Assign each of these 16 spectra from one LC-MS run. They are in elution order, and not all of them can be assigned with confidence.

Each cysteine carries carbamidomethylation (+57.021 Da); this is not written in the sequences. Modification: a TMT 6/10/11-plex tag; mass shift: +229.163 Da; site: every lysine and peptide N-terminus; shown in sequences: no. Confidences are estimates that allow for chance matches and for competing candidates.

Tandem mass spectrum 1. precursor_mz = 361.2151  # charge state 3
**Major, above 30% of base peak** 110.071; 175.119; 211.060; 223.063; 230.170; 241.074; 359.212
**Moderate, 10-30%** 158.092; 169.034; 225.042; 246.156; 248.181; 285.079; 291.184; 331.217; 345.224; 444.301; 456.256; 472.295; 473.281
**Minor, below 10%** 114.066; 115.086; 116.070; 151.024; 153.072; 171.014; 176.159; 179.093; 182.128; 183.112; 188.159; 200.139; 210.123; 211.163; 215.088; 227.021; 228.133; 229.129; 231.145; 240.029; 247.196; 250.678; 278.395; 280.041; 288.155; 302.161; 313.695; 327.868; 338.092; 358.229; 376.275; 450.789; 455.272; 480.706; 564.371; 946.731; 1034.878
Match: unknown

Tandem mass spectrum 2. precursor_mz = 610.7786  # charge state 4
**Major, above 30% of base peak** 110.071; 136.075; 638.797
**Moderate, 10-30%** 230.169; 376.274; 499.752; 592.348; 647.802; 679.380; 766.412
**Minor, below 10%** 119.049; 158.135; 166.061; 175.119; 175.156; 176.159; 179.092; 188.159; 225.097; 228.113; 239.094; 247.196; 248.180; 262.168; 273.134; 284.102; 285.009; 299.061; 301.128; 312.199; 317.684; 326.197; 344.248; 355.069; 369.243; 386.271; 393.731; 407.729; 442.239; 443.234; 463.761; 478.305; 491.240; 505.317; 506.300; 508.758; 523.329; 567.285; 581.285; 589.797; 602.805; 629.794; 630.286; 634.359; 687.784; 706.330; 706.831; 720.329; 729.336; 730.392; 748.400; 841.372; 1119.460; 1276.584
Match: RHQYS[Phospho]DYDYHSSSEK, probability 0.99
Assignments: 110.07 immonium H | 136.08 immonium Y | 225.10 int(HS) | 230.17 intact tag | 262.17 b2++ | 273.13 int(YH-CO) | 301.13 int(YH) | 317.68 b3-NH3++ | 326.20 b3++ | 376.27 y1 | 386.27 b1 | 407.73 b4++ | 442.24 b5-H3PO4++ | 443.23 y6-H2O++ | 499.75 b6-H3PO4++ | 505.32 y2 | 506.30 b2-NH3 | 523.33 b2 | 581.29 b7-H3PO4++ | 592.35 y3 | 634.36 b3-NH3 | 638.80 b8-H3PO4++ | 679.38 y4 | 687.78 b8++ | 720.33 b9-H3PO4++ | 748.40 y5-H2O | 766.41 y5 | 1276.58 b8-H3PO4

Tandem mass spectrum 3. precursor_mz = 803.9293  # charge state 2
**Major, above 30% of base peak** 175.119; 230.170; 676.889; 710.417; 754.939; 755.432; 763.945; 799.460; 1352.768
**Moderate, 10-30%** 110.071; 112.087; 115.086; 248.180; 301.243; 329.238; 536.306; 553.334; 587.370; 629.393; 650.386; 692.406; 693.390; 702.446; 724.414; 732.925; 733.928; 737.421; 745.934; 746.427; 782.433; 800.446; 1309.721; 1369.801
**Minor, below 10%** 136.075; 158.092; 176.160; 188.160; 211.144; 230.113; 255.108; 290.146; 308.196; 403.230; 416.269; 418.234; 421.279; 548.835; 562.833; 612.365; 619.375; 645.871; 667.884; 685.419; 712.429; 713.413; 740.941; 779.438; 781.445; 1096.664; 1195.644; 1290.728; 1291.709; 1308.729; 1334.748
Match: VSGRTS[Phospho]PPLLDR, probability 0.99
Assignments: 112.09 immonium R-NH3 | 158.09 y1-NH3 | 175.12 y1 | 230.17 intact tag | 290.15 y2 | 301.24 a1 | 308.20 int(PPL) | 329.24 b1 | 403.23 y3 | 416.27 b2 | 421.28 int(PPLL) | 536.31 int(PPLLD) | 612.37 b4-NH3 | 629.39 b4 | 667.88 b11-H3PO4++ | 692.41 y6-H2O | 693.39 y6-NH3 | 710.42 y6 | 712.43 b5-H2O | 713.41 b5-NH3 | 754.94 parent-H3PO4++ | 779.44 y7-H3PO4 | 799.46 b6-H3PO4

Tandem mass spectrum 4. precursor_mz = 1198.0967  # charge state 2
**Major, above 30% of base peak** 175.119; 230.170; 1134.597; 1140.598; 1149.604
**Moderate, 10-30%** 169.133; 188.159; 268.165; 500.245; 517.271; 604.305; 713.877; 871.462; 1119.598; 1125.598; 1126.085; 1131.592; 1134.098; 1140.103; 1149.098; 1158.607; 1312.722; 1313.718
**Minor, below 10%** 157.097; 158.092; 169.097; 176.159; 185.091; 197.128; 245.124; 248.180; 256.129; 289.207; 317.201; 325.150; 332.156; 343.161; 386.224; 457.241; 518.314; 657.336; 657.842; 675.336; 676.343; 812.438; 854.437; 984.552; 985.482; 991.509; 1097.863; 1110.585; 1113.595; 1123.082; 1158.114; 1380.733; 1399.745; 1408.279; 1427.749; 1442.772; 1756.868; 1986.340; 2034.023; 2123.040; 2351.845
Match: SS[Phospho]RGQEEISGALPVASPASSR, probability 0.85
Assignments: 158.09 y1-NH3 | 175.12 y1 | 230.17 intact tag | 245.12 y2-NH3 | 256.13 int(ASP) | 268.17 int(PVA) | 289.21 a1 | 317.20 b1 | 332.16 y3-NH3 | 343.16 int(SPAS) | 386.22 b2-H3PO4 | 500.25 y5-NH3 | 517.27 y5 | 604.31 y6 | 657.34 y7-H2O | 675.34 y7 | 713.88 b12-H3PO4++ | 854.44 y9-NH3 | 871.46 y9 | 984.55 y10 | 985.48 b7-H3PO4 | 1149.10 parent-H3PO4++ | 1312.72 y14 | 1313.72 y14 isotope

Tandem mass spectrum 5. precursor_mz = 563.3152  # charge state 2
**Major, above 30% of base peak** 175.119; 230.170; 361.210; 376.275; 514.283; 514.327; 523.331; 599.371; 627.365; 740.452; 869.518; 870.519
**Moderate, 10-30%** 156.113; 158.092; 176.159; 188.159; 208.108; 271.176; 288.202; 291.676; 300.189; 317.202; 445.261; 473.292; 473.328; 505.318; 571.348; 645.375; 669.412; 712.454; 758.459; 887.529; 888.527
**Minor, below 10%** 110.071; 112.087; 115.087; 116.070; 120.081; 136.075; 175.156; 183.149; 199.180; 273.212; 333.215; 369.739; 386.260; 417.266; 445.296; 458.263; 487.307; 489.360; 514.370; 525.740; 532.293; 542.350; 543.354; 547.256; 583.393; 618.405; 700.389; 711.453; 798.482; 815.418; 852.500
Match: SQS[Phospho]LLLR, probability 0.90
Assignments: 112.09 immonium R-NH3 | 158.09 y1-NH3 | 175.12 y1 | 230.17 intact tag | 271.18 y2-NH3 | 288.20 y2 | 317.20 b1 | 417.27 a2 | 445.26 b2 | 514.28 b3-H3PO4 | 514.33 parent-H3PO4++ | 514.37 y4 | 583.39 y5-H3PO4 | 627.37 b4-H3PO4 | 711.45 y6-H3PO4 | 740.45 b5-H3PO4

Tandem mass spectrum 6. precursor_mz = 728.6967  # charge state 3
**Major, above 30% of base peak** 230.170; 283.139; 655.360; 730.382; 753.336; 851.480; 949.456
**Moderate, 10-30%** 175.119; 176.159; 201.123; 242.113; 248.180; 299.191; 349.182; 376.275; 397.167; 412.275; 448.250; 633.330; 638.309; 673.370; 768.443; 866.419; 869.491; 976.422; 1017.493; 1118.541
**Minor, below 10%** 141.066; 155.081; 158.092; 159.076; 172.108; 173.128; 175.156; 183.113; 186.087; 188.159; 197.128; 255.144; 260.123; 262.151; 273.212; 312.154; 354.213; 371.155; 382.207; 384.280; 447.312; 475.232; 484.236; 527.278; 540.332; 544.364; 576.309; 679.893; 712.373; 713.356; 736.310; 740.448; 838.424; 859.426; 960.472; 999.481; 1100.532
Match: S[Phospho]IQDLTVTGTEPGQVSSR, probability 0.99
Assignments: 141.07 int(TG-H2O) | 155.08 int(PG) | 158.09 y1-NH3 | 159.08 int(TG) | 173.13 int(TV-CO) | 175.12 y1 | 183.11 int(TV-H2O) | 186.09 int(GQ) | 201.12 int(TV) | 230.17 intact tag | 242.11 int(TGT-H2O) | 260.12 int(TGT) | 262.15 y2 | 283.14 int(PGQ) | 349.18 y3 | 382.21 int(PGQV) | 397.17 b1 | 412.28 b2-H3PO4 | 448.25 y4 | 540.33 b3-H3PO4 | 576.31 y5 | 633.33 y6 | 638.31 b3 | 655.36 b4-H3PO4 | 712.37 y7-H2O | 713.36 y7-NH3 | 730.38 y7 | 736.31 b4-NH3 | 753.34 b4 | 768.44 b5-H3PO4 | 838.42 a5 | 859.43 y8 | 866.42 b5 | 869.49 b6-H3PO4 | 949.46 b6-H2O | 960.47 y9 | 999.48 y10-H2O | 1017.49 y10 | 1100.53 y11-H2O | 1118.54 y11

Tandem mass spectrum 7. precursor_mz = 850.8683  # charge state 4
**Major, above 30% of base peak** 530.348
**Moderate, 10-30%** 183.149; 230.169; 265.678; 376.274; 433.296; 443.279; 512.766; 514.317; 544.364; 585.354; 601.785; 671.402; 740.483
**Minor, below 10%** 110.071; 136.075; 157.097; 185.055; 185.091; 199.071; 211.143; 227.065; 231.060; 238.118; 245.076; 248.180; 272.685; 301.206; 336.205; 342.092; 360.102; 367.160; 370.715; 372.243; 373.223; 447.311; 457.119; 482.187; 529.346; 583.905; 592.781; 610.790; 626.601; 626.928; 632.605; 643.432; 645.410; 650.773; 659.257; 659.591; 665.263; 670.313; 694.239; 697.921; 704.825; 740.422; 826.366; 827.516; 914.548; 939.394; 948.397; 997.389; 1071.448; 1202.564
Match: GRLDS[Phospho]SEMDHS[Phospho]ENEDYTMSSPLPGK, probability 0.80; alternatively GRLDSS[Phospho]EMDHS[Phospho]ENEDYTMSSPLPGK, probability 0.05
The site of the modification is ambiguous.
Assignments (best match): 110.07 immonium H | 136.08 immonium Y | 157.10 int(SP-CO) | 183.15 int(PL-CO) | 185.09 int(SP) | 211.14 int(PL) | 227.07 int(ED-H2O) | 230.17 intact tag | 245.08 int(ED) | 265.68 y3++ | 336.21 b4++ | 370.72 b5-H3PO4++ | 376.27 y1 | 433.30 y2 | 530.35 y3 | 601.79 b9-H3PO4++ | 643.43 y4 | 650.77 b9++ | 670.31 b10-H3PO4++ | 671.40 b4 | 697.92 b15+++ | 740.42 b5-H3PO4 | 740.48 y5 | 826.37 parent-H3PO4++++ | 827.52 y6 | 914.55 y7 | 997.39 b15-H3PO4++ | 1202.56 b9-H3PO4

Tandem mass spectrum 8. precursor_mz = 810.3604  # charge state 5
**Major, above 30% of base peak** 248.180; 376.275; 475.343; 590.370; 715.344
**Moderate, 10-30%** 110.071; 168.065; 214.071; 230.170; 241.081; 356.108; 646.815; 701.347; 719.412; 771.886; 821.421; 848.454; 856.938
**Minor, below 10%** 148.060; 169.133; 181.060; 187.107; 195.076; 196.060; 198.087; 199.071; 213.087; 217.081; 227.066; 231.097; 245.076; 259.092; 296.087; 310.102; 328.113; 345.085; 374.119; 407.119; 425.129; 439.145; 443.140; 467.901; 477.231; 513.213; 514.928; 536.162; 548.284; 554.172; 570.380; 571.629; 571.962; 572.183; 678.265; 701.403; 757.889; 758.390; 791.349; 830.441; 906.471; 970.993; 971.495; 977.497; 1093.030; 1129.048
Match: no confident match

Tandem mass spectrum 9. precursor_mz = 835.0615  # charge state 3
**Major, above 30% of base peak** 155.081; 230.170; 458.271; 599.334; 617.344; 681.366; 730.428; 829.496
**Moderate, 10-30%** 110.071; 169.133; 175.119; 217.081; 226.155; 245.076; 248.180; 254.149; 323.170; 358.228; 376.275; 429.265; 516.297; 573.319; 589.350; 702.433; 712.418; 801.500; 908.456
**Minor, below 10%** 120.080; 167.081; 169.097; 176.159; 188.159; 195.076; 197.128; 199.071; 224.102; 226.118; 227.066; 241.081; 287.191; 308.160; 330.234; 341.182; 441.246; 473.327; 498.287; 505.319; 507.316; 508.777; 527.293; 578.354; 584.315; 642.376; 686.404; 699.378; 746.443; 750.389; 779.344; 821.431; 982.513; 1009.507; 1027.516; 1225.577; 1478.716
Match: GAASTLVPGVS[Phospho]ETSASPGS[Phospho]PSVR, probability 0.55; alternatively GAASTLVPGVSETSAS[Phospho]PGS[Phospho]PSVR, probability 0.35; alternatively GAASTLVPGVSETS[Phospho]ASPGS[Phospho]PSVR, probability 0.05
The site of the modification is ambiguous.
Assignments (best match): 155.08 int(PG) | 169.13 int(VP-CO) | 175.12 y1 | 197.13 int(VP) | 230.17 intact tag | 254.15 int(VPG) | 287.19 b1 | 330.23 a2 | 358.23 b2 | 429.27 b3 | 441.25 y4-NH3 | 458.27 y4 | 498.29 b4-H2O | 516.30 b4 | 527.29 y5-H3PO4 | 584.32 y6-H3PO4 | 589.35 a5 | 599.33 b5-H2O | 617.34 b5 | 681.37 y7-H3PO4 | 702.43 a6 | 712.42 b6-H2O | 730.43 b6 | 779.34 y7 | 801.50 a7 | 829.50 b7 | 1027.52 y11-H3PO4

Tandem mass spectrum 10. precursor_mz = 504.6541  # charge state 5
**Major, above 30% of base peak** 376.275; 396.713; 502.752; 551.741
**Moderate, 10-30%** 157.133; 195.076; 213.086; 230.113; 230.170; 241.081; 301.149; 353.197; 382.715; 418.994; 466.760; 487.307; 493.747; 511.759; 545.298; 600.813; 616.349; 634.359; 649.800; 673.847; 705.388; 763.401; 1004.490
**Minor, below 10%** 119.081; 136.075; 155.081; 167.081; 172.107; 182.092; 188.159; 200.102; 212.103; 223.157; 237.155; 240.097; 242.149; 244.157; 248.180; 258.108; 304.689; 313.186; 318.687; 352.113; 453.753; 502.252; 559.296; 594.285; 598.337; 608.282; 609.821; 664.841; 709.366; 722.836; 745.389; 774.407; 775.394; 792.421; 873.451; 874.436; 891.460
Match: RSYS[Phospho]SPDITQAIQEEEK, probability 0.80; alternatively RSYSS[Phospho]PDITQAIQEEEK, probability 0.20
The site of the modification is ambiguous.
Assignments (best match): 136.08 immonium Y | 172.11 int(QA-CO) | 200.10 int(QA) | 212.10 int(TQ-H2O) | 213.09 int(PD) | 230.11 int(TQ) | 230.17 intact tag | 237.16 b2++ | 240.10 int(QE-H2O) | 242.15 int(IQ) | 244.16 y2-H2O++ | 258.11 int(QE) | 301.15 int(TQA) | 313.19 int(QAI) | 318.69 b3++ | 353.20 b4-H3PO4++ | 376.28 y1 | 396.71 b5-H3PO4++ | 487.31 y2-H2O | 502.75 b7-H3PO4++ | 551.74 b7++ | 559.30 b8-H3PO4++ | 608.28 b8++ | 609.82 b9-H3PO4++ | 616.35 y3-H2O | 634.36 y3 | 649.80 b9-H2O++ | 673.85 b10-H3PO4++ | 705.39 b4-H3PO4 | 709.37 b11-H3PO4++ | 722.84 b10++ | 745.39 y4-H2O | 763.40 y4 | 792.42 b5-H3PO4 | 873.45 y5-H2O | 874.44 y5-NH3 | 891.46 y5 | 1004.49 b7-H3PO4

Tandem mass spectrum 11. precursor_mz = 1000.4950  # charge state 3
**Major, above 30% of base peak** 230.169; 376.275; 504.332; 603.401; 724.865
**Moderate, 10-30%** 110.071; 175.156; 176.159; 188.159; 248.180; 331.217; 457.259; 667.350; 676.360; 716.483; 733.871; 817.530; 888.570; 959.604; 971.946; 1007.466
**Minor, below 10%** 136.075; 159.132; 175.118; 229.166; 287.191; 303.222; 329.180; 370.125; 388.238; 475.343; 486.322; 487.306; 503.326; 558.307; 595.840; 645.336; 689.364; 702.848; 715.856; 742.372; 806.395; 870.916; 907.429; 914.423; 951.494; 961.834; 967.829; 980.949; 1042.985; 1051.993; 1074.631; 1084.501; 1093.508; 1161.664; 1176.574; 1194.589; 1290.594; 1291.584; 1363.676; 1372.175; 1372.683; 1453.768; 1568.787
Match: TGS[Phospho]TSSKEDDYESDAATIVQK, probability 0.80; alternatively TGST[Phospho]SSKEDDYESDAATIVQK, probability 0.10; alternatively TGSTS[Phospho]SKEDDYESDAATIVQK, probability 0.05
The site of the modification is ambiguous.
Assignments (best match): 136.08 immonium Y | 230.17 intact tag | 303.22 a1 | 331.22 b1 | 376.28 y1 | 388.24 b2 | 457.26 b3-H3PO4 | 486.32 y2-H2O | 487.31 y2-NH3 | 504.33 y2 | 558.31 b4-H3PO4 | 603.40 y3 | 645.34 b5-H3PO4 | 667.35 b9-H3PO4++ | 689.36 int(SKED) | 716.48 y4 | 724.87 b10-H3PO4++ | 806.40 b11-H3PO4++ | 817.53 y5 | 870.92 b12-H3PO4++ | 888.57 y6 | 959.60 y7 | 967.83 parent-H3PO4+++ | 971.95 b14-H3PO4++ | 1007.47 b15-H3PO4++ | 1042.99 b16-H3PO4++ | 1074.63 y8 | 1093.51 b17-H3PO4++ | 1161.66 y9 | 1453.77 y11 | 1568.79 y12

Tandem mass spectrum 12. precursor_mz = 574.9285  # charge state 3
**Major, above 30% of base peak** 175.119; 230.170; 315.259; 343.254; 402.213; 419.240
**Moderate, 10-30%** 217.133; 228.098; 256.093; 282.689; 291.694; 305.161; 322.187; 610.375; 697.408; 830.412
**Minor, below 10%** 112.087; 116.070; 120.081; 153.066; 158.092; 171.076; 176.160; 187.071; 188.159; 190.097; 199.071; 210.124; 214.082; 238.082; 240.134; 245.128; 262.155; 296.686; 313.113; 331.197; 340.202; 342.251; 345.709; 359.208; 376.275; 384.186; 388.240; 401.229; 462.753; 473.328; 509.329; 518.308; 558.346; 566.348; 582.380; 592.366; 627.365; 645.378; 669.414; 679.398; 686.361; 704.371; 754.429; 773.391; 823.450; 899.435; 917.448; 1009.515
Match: LPS[Phospho]TSGS[Phospho]EGVPFR, probability 0.75; alternatively LPST[Phospho]SGS[Phospho]EGVPFR, probability 0.25
The site of the modification is ambiguous.
Assignments (best match): 112.09 immonium R-NH3 | 120.08 immonium F | 158.09 y1-NH3 | 175.12 y1 | 187.07 int(EG) | 210.12 y3++ | 217.13 int(PF-CO) | 230.17 intact tag | 245.13 int(PF) | 305.16 y2-NH3 | 315.26 a1 | 322.19 y2 | 343.25 b1 | 401.23 y3-H2O | 402.21 y3-NH3 | 419.24 y3 | 509.33 b3-H3PO4 | 518.31 y4 | 610.38 b4-H3PO4 | 686.36 y6-H2O | 697.41 b5-H3PO4 | 704.37 y6 | 754.43 b6-H3PO4 | 773.39 y7-H3PO4 | 830.41 y8-H3PO4 | 917.45 y9-H3PO4

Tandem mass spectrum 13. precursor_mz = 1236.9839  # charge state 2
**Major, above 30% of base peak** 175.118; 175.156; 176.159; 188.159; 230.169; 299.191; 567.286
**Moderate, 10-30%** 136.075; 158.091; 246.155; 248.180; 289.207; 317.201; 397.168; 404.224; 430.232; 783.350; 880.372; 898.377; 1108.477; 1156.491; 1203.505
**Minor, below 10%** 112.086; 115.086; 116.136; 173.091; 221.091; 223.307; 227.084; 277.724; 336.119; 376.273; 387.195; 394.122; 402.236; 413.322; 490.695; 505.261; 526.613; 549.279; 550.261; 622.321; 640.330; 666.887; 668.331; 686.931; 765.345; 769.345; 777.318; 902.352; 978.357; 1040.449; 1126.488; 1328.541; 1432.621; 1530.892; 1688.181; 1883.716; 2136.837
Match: SMGYDDLDY[Phospho]GMM[Oxidation]SDYGTAR, probability 0.50; alternatively SMGYDDLDY[Phospho]GM[Oxidation]MSDYGTAR, probability 0.45
The site of the modification is ambiguous.
Assignments (best match): 112.09 immonium R-NH3 | 136.08 immonium Y | 158.09 y1-NH3 | 173.09 int(TA) | 175.12 y1 | 221.09 int(GY) | 230.17 intact tag | 246.16 y2 | 289.21 a1 | 317.20 b1 | 336.12 int(GYD) | 387.20 y4-NH3 | 394.12 int(YDD) | 404.22 y4 | 430.23 b2-H2O | 505.26 b3 | 549.28 y5-H2O | 550.26 y5-NH3 | 567.29 y5 | 640.33 a4 | 668.33 b4 | 765.35 b5-H2O | 769.35 y7 | 783.35 b5 | 880.37 b6-H2O | 898.38 b6 | 1040.45 y10-CH4SO | 1108.48 b8-H2O | 1126.49 b8

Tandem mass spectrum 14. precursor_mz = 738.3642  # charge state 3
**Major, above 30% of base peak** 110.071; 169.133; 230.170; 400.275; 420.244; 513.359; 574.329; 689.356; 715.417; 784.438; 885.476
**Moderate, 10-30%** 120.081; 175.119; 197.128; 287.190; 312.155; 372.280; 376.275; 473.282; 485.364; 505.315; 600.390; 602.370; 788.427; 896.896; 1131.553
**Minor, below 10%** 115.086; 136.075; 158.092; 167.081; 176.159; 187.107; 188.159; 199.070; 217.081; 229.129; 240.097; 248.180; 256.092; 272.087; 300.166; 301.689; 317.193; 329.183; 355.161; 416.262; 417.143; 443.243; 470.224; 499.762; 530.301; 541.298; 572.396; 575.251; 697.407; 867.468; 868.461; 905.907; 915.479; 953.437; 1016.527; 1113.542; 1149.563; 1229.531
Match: GLLSDS[Phospho]MTDVPVDTGVAAR, probability 0.80; alternatively GLLSDSMT[Phospho]DVPVDTGVAAR, probability 0.20
The site of the modification is ambiguous.
Assignments (best match): 158.09 y1-NH3 | 169.13 int(VP-CO) | 175.12 y1 | 197.13 int(VP) | 199.07 int(TD-H2O) | 217.08 int(TD) | 229.13 y2-NH3 | 230.17 intact tag | 287.19 b1 | 300.17 y3-NH3 | 312.16 int(DVP) | 317.19 y3 | 329.18 int(TGVA) | 372.28 a2 | 400.28 b2 | 416.26 y4 | 443.24 y9++ | 470.22 int(PVDTG) | 473.28 y5 | 485.36 a3 | 513.36 b3 | 572.40 a4 | 574.33 y6 | 600.39 b4 | 689.36 y7 | 697.41 b5-H2O | 715.42 b5 | 784.44 b6-H3PO4 | 788.43 y8 | 867.47 y9-H2O | 885.48 y9 | 915.48 b7-H3PO4 | 1016.53 b8-H3PO4 | 1131.55 b9-H3PO4 | 1229.53 b9

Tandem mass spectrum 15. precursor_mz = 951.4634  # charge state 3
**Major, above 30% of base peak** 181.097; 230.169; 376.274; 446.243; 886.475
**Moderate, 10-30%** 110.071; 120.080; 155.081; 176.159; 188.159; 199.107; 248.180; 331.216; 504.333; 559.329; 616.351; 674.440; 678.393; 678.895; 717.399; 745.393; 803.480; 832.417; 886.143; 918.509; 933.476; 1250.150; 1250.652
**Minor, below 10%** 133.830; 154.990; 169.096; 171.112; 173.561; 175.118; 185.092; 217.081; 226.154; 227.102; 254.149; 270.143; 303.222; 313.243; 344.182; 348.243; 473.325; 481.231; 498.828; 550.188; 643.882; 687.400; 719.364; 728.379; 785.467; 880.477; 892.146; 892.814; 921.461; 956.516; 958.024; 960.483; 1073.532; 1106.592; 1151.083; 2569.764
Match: TDLGESTAS[Phospho]LDS[Phospho]IVRDEGIQK, probability 0.95
Assignments: 230.17 intact tag | 303.22 a1 | 331.22 b1 | 376.27 y1 | 446.24 b2 | 504.33 y2 | 559.33 b3 | 616.35 b4 | 643.88 y9++ | 674.44 y4 | 678.39 y10-H3PO4++ | 678.90 y10-H3PO4++ isotope | 717.40 a5 | 745.39 b5 | 785.47 y5-H2O | 803.48 y5 | 832.42 b6 | 918.51 y6 | 933.48 b7 | 1073.53 b9-H3PO4

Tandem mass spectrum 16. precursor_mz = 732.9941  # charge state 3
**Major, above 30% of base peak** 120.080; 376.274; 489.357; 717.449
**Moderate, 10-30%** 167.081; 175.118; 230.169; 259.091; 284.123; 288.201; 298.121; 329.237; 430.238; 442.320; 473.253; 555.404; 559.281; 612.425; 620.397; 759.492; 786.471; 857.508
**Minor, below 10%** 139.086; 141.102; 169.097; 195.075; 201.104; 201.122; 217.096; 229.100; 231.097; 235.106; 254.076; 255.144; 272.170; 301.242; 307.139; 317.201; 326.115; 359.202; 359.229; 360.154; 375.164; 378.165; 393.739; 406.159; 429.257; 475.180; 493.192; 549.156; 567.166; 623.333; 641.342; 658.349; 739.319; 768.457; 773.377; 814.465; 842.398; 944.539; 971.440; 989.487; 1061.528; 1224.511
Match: VLLGFS[Phospho]SDES[Phospho]DVEASPR, probability 0.45; alternatively VLLGFSS[Phospho]DES[Phospho]DVEASPR, probability 0.45; alternatively VLLGFS[Phospho]S[Phospho]DESDVEASPR, probability 0.10
The site of the modification is ambiguous.
Assignments (best match): 120.08 immonium F | 175.12 y1 | 230.17 intact tag | 255.14 y2-NH3 | 272.17 y2 | 301.24 a1 | 329.24 b1 | 359.20 y3 | 430.24 y4 | 442.32 b2 | 555.40 b3 | 559.28 y5 | 612.43 b4 | 658.35 y6 | 759.49 b5 | 773.38 y7 | 842.40 y8-H3PO4 | 971.44 y9-H3PO4

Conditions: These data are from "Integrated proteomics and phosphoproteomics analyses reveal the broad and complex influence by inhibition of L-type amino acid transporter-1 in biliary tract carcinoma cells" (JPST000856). The sample comes from Homo sapiens. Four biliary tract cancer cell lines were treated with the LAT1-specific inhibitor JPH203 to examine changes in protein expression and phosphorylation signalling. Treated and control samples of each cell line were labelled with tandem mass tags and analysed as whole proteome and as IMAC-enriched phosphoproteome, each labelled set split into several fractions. Sample conditions: strain: KKU-213; material: biliary tract cancer cells; extract: IMAC phosphopeptide enrichment. The digestion used trypsin. Measurements were performed with Q Exactive as the instrument.